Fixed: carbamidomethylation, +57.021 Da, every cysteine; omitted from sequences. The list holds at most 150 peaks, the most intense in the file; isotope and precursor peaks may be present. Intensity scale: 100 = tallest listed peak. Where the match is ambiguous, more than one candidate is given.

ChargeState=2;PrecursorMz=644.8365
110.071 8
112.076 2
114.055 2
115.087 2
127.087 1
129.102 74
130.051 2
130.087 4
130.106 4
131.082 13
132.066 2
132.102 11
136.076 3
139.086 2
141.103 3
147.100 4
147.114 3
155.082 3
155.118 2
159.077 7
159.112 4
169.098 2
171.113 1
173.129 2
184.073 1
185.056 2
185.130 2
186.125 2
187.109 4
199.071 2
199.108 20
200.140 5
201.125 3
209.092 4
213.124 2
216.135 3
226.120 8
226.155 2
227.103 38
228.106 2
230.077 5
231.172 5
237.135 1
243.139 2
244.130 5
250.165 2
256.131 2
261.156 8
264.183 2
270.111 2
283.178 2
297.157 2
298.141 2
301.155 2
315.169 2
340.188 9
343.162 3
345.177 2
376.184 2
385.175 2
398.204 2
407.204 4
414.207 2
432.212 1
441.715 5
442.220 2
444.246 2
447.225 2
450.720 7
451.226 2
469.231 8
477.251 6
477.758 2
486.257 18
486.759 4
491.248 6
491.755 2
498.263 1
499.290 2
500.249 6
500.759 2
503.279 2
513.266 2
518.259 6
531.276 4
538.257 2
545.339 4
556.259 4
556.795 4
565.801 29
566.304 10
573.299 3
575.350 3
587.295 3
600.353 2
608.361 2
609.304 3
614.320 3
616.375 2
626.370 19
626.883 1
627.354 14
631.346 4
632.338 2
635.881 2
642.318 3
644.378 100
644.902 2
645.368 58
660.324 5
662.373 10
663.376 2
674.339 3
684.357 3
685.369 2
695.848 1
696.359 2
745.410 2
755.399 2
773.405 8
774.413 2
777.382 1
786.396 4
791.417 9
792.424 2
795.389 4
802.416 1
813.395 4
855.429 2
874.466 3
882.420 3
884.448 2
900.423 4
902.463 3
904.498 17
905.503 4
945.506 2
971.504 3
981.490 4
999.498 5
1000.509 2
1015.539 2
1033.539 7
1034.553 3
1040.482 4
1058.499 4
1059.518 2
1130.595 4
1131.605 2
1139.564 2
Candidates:
1. SAPELESKESVL 0.99
Mods: none | Formula: C55H93N13O22 | Calculated mass: 1287.6558 Da | Error: +2.0 ppm | Intensity explained: 23% | Bonds covered: 8 of 11 | From protein: Neutral amino acid transporter A (SLC1A4, P43007) | Position in protein: 521-532 | Organism: Homo sapiens | Neutral mass: 1287.658 Da
Peak labels: 131.08 a2, 132.10 y1, 159.08 b2, 231.17 y2, 256.13 b3, 298.14 int. APE, 340.19 int. PEL, 345.18 int. ESK, 385.18 b4, 432.21 int. SKES, 444.25 y8-NH3++, 469.23 int. PELE, 498.26 b5, 556.26 int. PELES, 556.80 y10-H2O++, 565.80 y10++, 566.30 y10++ iso1, 575.35 y5, 662.37 y6, 663.38 y6 iso1, 684.36 int. PELESK, 773.41 y7-H2O, 774.41 y7-H2O iso1, 791.42 y7, 792.42 y7 iso1, 904.50 y8, 905.50 y8 iso1, 1015.54 y9-H2O, 1033.54 y9, 1040.48 b10-H2O, 1058.50 b10, 1130.60 y10, 1131.61 y10 iso1, 1139.56 b11-H2O

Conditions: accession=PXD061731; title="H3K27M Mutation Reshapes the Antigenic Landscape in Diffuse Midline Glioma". Sample: Homo sapiens. Cell pellets lysed in CHAPS buffer; HLA-I complexes immunoprecipitated with W6/32 on magnetic protein A beads; acid elution, C18 cleanup, stepwise acetonitrile fractions pooled into three pools; nanoLC C18 90-min gradient, Orbitrap Exploris 480 DDA, HCD. The sample: strain: BT245; material: cells; genotype: H3K27M knockout (mutant H3F3A allele disrupted); health: diffuse midline glioma, H3K27-altered; treatment: untreated; medium: tumour stem medium; extract: HLA class I immunoprecipitation (W6/32). The experiment did not involve protease digestion of the sample. MS/MS on Orbitrap Exploris 480, fragmentation by HCD.